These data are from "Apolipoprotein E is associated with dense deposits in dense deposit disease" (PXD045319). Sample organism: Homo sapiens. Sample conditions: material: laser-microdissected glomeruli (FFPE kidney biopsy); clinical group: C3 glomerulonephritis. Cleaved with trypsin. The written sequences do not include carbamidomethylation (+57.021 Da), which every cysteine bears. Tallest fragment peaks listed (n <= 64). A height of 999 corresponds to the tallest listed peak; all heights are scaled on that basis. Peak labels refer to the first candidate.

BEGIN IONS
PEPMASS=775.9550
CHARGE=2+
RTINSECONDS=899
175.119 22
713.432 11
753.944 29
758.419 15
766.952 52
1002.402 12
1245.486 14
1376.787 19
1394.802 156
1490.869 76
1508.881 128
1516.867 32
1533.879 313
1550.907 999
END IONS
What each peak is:
| m/z | ion |
|---|---|
| 1550.91 | prec |
| 766.95 | prec-18^2 |
| 175.12 | y1 |
| 1376.79 | b12 |
| 713.43 | y7 |
Sequence: KPHRYRPGTVALR, probability 0.60; or another sequence or form, probability 0.40
Neutral mass: 1549.895 Da